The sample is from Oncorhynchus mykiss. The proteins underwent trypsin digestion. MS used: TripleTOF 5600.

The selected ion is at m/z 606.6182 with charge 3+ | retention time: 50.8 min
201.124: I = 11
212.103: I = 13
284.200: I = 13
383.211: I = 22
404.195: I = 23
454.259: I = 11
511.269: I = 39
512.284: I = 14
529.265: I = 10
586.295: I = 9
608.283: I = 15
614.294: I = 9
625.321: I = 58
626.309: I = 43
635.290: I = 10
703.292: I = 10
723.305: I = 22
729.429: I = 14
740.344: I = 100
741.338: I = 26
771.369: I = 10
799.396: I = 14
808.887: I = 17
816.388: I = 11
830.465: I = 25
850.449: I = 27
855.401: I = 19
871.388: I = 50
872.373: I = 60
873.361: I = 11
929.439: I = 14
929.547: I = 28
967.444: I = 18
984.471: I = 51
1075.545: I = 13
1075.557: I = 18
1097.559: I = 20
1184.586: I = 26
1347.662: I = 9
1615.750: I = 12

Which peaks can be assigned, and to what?
y3 at 383.211, y4 at 454.259, y5 at 511.269, y6 at 625.321, y7 at 740.344, y8 at 871.388, y9 at 984.471, y10 at 1097.559, y11 at 1184.586, y12 at 1347.662, y15 at 1615.750, y6-NH3 at 608.283, y7-NH3 at 723.305, y9-NH3 at 967.444, y14-NH3++ at 771.369, y15-H2O++ at 799.396, b7-H2O at 703.292, b9-H2O at 929.439, internal SI at 201.124, internal PN at 212.103

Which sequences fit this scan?
AMGPNYSIIMDNGAAHR (99%)

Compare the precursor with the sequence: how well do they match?
The mass error is -1.2 ppm, as the calculated m/z is 606.6189.

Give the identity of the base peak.
m/z 740.344 is y7: the last 7 residues (DNGAAHR), charge 1+.

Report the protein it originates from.
Cytosol aminopeptidase domain-containing protein (GSONMT00067709001, A0A060W6Q6), residues 389 to 405 (not unique: other genes encoding it, 1).

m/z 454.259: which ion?
That peak, m/z 454.259, is y4: the last 4 residues (AAHR), charge 1+.